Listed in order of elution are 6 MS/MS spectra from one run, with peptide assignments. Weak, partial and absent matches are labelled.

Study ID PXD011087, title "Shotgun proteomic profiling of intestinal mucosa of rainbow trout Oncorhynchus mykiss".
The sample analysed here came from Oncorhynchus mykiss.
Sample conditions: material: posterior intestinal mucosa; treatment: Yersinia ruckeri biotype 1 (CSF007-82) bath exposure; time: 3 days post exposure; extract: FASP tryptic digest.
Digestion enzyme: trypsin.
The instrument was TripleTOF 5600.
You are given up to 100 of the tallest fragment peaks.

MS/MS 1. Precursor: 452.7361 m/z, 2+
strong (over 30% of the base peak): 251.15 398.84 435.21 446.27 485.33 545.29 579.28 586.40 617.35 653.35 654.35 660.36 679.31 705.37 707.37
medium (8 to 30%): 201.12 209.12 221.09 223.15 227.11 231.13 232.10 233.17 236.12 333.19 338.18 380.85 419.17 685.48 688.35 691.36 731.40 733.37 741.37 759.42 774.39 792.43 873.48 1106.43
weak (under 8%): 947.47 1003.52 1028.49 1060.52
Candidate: none found

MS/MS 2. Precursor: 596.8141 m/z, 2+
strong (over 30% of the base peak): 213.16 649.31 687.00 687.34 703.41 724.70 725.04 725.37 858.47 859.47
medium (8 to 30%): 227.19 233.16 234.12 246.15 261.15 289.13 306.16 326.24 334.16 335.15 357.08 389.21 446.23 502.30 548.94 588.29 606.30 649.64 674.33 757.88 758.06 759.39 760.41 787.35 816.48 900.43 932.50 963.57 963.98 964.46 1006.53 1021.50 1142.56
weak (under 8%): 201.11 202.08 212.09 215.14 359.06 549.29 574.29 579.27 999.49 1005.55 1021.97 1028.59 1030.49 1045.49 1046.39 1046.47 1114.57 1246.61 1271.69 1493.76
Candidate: unidentified

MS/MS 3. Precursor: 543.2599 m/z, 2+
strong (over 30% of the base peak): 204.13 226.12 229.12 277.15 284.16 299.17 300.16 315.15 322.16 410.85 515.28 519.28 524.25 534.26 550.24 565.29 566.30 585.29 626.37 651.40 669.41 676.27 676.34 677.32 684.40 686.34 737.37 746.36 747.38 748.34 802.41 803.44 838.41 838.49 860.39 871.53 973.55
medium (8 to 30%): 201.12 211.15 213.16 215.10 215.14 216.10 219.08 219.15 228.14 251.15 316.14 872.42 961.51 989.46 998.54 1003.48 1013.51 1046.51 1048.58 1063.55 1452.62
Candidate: no reliable match

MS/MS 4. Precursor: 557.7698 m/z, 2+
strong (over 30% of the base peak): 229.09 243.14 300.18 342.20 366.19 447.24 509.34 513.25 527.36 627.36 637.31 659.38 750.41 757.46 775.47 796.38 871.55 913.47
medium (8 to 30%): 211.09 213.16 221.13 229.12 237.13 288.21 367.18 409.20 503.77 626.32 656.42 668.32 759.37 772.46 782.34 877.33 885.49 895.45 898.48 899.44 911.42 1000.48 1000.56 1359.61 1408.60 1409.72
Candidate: unassigned

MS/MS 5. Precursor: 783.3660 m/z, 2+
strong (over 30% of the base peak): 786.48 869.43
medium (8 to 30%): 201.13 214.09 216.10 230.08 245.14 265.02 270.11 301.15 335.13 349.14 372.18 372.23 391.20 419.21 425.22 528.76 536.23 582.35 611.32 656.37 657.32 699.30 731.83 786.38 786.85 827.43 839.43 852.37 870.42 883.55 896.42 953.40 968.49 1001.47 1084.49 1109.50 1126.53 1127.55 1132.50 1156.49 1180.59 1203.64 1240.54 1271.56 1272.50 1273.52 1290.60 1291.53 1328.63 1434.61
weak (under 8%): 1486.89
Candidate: no confident match

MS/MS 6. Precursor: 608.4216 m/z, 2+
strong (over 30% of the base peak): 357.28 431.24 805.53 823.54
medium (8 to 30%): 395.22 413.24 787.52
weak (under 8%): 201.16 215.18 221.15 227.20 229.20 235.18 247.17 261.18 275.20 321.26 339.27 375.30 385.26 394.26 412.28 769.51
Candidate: no peptide assigned